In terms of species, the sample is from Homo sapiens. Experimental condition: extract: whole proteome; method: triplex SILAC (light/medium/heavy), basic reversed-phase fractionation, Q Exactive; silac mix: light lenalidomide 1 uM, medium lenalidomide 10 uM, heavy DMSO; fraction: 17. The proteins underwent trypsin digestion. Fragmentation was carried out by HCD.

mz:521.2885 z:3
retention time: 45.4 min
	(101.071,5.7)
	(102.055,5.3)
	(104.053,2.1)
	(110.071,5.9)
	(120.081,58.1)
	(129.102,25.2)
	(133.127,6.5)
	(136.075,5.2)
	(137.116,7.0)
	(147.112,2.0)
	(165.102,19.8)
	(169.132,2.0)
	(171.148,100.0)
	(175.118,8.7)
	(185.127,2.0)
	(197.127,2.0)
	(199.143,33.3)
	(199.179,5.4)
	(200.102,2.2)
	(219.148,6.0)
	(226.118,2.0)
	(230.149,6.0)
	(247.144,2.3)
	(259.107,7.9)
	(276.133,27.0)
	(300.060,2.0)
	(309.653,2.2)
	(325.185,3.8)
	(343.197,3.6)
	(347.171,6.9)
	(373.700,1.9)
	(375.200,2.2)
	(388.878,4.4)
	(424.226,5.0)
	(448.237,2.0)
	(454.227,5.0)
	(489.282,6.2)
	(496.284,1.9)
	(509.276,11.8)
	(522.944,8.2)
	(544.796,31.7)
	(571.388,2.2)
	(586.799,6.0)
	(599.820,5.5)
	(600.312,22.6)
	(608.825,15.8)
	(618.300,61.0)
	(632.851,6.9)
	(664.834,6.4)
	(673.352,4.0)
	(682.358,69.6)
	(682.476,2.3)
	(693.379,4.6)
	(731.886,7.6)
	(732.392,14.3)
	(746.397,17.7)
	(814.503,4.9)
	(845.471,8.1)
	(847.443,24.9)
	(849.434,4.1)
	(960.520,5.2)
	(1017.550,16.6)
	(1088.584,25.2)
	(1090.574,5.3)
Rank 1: VVFQAGLTKPSQMR [0.99]
Modifications: none
Error: -0.6 ppm
Matched intensity: 75%
Source protein: Protein phosphatase Slingshot homolog 2 (SSH2, Q76I76)
Organism: Homo sapiens
Observed mass: 1560.844 Da
Order not shown by the fragments: P10-M13
Peak labels: 175.118 (y1 +R), 618.300 (y5), 309.653 (y5(2+)), 746.397 (y6 +K), 373.700 (y6(2+)), 847.443 (y7 +T), 424.226 (y7(2+)), 960.520 (y8 +L), 1017.550 (y9 +G), 509.276 (y9(2+)), 1088.584 (y10 +A), 544.796 (y10(2+)), 608.825 (y11(2+) +Q), 682.358 (y12(2+) +F), 731.886 (y13(2+) +V), 199.143 (b2 +VV), 599.820 (y11-18(2+)), 600.312 (y11-17(2+)), 673.352 (y12-18(2+)), 171.148 (a2), 200.102 (internal-QA), 219.148 (internal-VF-28), 230.149 (internal-TK), 247.144 (internal-VF), 276.133 (internal-FQ), 343.197 (internal-AGLT), 347.171 (internal-FQA), 375.200 (internal-VFQ), 101.071 (immonium Q), 104.053 (immonium M), 120.081 (immonium F)